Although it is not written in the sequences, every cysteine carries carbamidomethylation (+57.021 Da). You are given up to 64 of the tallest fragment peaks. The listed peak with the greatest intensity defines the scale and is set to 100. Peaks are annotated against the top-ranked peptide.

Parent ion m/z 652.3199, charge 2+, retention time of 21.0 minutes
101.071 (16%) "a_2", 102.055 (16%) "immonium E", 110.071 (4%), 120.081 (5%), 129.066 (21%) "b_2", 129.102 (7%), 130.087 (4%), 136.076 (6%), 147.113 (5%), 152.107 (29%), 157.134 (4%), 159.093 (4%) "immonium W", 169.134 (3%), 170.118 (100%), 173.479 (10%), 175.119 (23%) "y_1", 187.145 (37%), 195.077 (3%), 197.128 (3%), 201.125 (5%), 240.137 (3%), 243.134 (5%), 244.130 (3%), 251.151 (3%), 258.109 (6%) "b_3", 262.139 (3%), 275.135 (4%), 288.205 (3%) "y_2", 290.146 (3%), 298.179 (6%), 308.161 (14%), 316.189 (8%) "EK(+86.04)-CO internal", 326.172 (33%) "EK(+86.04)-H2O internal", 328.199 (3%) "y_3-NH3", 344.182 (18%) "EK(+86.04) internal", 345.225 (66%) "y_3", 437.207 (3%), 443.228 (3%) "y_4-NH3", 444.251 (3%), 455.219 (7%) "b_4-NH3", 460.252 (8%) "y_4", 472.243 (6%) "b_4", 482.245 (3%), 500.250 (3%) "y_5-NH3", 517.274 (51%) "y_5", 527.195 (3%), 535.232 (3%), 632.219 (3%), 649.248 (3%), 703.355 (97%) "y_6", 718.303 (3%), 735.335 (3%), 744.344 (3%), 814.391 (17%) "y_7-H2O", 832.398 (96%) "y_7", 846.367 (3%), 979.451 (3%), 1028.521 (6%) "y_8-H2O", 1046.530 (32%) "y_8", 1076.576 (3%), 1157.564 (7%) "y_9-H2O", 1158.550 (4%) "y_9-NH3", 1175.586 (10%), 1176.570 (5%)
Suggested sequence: GAEK(+86.04)EWGDGIR - high, 90%
Mods: hydroxyisobutyrylation on K4; Chemical formula: C56H86N16O20; Calculated mass: 1302.6204 Da; Precursor error: +3.7 ppm; Explained intensity: 63%; Measured neutral mass: 1302.625 Da

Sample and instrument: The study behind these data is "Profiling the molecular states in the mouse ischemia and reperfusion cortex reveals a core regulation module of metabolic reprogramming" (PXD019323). Derived from Mus musculus. The protease here was trypsin. Fragmentation: HCD; instrument: Q Exactive Plus.